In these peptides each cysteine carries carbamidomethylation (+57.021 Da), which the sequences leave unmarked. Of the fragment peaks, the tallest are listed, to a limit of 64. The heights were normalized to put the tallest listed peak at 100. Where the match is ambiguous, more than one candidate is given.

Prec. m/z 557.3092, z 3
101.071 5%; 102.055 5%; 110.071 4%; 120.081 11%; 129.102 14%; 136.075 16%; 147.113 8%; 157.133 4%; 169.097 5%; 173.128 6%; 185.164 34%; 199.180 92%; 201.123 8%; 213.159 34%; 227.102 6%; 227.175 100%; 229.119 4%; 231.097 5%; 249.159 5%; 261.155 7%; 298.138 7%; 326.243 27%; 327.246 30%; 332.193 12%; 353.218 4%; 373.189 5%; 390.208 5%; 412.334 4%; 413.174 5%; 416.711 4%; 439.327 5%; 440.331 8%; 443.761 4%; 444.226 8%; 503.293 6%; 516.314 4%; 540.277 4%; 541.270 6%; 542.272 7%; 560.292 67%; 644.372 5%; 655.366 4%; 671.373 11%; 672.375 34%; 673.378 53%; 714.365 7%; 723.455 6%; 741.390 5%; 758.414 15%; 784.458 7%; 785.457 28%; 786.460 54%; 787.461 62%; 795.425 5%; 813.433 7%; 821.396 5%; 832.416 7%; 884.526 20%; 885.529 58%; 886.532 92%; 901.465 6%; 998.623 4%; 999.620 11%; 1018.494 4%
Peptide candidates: {"EKEVLDVVNQELRV": "highly likely"}
PTMs: none
Elemental formula: C72H124N20O25
Calculated monoisotopic mass: 1668.9046 Da
Backbone bonds with an ion: 5 of 13
Precursor neutral mass: 1668.906 Da
Stretches of unproven order: E1-D6, E11-V14
Explained peaks: 516.314 is y4, 644.372 is y5, 758.414 is y6, 714.365 is b6, 813.433 is b7, 741.390 is y6-NH3, 795.425 is b7-H2O, 102.055 is a1, 101.071 is immonium Q

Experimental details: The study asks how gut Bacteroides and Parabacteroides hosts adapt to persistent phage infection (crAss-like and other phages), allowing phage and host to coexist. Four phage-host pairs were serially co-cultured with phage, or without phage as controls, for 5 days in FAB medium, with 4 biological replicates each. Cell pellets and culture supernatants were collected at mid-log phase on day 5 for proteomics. The peptides result from digestion with trypsin. Tandem mass spectra were obtained on Orbitrap Exploris 480 by means of HCD fragmentation.